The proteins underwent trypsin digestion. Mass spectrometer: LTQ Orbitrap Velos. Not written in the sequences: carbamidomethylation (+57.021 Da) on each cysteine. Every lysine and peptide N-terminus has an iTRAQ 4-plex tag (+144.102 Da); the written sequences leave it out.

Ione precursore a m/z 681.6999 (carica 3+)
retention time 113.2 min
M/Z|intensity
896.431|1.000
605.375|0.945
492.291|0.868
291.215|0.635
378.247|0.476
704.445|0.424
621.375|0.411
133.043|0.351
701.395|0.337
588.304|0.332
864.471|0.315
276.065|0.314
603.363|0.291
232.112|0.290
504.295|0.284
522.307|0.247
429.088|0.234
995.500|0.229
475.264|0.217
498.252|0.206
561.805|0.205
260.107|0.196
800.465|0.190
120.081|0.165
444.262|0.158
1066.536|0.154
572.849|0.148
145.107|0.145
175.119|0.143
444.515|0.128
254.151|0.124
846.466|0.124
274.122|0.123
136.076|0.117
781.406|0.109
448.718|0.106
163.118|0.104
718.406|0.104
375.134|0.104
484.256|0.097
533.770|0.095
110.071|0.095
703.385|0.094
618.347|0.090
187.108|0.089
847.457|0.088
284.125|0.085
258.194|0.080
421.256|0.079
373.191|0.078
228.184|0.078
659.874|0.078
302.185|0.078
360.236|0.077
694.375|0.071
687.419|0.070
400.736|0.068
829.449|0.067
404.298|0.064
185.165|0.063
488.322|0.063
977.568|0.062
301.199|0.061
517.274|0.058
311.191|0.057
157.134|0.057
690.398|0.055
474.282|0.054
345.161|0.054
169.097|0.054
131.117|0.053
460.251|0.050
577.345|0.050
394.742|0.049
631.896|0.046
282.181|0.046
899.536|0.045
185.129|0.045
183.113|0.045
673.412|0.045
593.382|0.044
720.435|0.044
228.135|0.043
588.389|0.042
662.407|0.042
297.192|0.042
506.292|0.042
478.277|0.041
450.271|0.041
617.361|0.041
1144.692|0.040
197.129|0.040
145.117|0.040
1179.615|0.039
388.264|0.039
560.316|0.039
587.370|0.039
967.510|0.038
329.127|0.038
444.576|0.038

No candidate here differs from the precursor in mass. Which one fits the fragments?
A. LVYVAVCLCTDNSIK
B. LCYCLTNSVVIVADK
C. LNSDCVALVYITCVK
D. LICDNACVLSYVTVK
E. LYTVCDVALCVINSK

It's E: LYTVCDVALCVINSK. The b and y ion matches total 4 for A, 2 for B, 2 for C, 2 for D and 16 for E.

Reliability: 99%
Assignments: y1 +K (291.215) | y2 +S (378.247) | y3 +N (492.291) | y4 +I (605.375) | y5 +V (704.445) | y6 +C (864.471) | y7 +L (977.568) | b1 +L (258.194) | b2 +Y (421.256) | b3 +T (522.307) | b4 +V (621.375) | b5 +C (781.406) | b6 +D (896.431) | b7 +V (995.500) | b8 +A (1066.536) | b9 +L (1179.615) | y2-H2O (360.236) | y3-H2O (474.282) | y3-NH3 (475.264) | y4-H2O (587.370) | y5-NH3 (687.419) | y6-H2O (846.466) | y6-NH3 (847.457) | b3-H2O (504.295) | b4-H2O (603.363) | a4 (593.382) | a7 (967.510) | internal-AL-CO (157.134) | internal-AL (185.129) | internal-IN (228.135) | internal-VC-CO (232.112) | internal-VC (260.107) | internal-LC (274.122) | internal-CD (276.065) | internal-ALC (345.161) | internal-LCV (373.191) | internal-VCD (375.134) | imm. C(cam) (133.043) | imm. Y (136.076)